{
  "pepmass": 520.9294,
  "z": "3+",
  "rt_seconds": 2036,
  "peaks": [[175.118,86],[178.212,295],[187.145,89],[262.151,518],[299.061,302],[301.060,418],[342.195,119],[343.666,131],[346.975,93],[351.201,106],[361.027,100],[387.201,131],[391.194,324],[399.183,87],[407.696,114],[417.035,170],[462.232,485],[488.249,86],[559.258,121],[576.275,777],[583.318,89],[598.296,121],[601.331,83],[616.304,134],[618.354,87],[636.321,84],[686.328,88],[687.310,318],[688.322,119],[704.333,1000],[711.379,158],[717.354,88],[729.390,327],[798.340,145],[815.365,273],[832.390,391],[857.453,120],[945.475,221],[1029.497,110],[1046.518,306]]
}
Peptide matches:
#1 GAGSK[GG]TLQQNAESR	99%
Modified residues: a diglycine remnant of ubiquitin on K5
Molecular formula: C61H105N23O25
Error: +0.8 ppm
Explained intensity: 72%
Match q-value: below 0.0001
Observed mass: 1559.766 Da
Residues the ladder does not order: G1-K5
Fragment ions: 175.118 y(1)+, 262.151 y(2)+, 391.194 y(3)+, 462.232 y(4)+, 576.275 y(5)+, 704.333 y(6)+, 832.390 y(7)+, 945.475 y(8)+, 1046.518 y(9)+, 616.304 b(6)+, 729.390 b(7)+, 857.453 b(8)+, 686.328 y(6)-H2O+, 687.310 y(6)-NH3+, 343.666 y(6)-H2O++, 815.365 y(7)-NH3+, 407.696 y(7)-H2O++, 1029.497 y(9)-NH3+, 636.321 y(10)-NH3++, 598.296 b(6)-H2O+, 711.379 b(7)-H2O+, 387.201 GSK[GG] internal, 488.249 GSK[GG]T internal

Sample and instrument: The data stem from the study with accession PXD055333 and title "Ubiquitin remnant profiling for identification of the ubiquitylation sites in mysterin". The sample was sourced from Homo sapiens. Sample conditions: strain: HEK293T; material: cells; genotype: mysterin ATPase mutant (K2426A/K2775A) overexpression; extract: K-ε-GG ubiquitin remnant peptide enrichment. Digestion enzyme: trypsin. Mass spectrometer: Orbitrap Fusion Lumos. Fragmentation method: HCD.